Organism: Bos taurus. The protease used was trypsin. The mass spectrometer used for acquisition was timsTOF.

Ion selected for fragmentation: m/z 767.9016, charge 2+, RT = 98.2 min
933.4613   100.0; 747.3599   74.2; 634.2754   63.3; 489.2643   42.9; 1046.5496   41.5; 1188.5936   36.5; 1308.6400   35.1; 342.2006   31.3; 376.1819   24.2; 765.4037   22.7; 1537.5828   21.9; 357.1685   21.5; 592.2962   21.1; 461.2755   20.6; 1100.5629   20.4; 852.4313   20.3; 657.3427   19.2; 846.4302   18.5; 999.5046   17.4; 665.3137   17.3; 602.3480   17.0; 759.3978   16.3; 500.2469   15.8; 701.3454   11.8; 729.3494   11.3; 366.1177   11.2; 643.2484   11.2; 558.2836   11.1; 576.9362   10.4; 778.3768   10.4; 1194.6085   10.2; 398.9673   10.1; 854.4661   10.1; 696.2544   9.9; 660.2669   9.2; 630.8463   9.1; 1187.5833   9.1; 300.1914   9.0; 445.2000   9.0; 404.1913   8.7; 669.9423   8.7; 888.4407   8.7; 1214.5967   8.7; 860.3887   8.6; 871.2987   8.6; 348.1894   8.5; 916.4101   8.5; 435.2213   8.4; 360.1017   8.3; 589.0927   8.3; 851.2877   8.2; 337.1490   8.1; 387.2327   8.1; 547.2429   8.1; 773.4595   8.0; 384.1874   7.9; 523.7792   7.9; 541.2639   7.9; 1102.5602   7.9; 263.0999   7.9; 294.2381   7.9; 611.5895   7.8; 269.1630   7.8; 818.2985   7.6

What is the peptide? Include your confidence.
{"LLDFISVLSYDLH": "near certain, 99%"}

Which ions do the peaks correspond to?
DF internal 263.0999 | y2 269.1630 | ISV internal 300.1914 | b3 342.2006 | FIS internal 348.1894 | LDF internal 376.1819 | y3 384.1874 | a4 461.2755 | b4 489.2643 | y9^2 523.7792 | y4 547.2429 | b5 602.3480 | y5 634.2754 | y6-H2O 729.3494 | y6 747.3599 | prec-NH3^2 759.3978 | y7 846.4302 | y8 933.4613 | y9 1046.5496 | y11 1308.6400

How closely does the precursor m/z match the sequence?
Theory gives m/z 767.9112; the error is then -12.5 ppm.

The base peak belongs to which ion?
The ion y8 gives the peak at m/z 933.4613; it corresponds to the last 8 residues (SVLSYDLH), charge 1+.

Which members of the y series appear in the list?
y2, y3, y4, y5, y6, y7, y8, y9 and y11.

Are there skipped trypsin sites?
None were missed.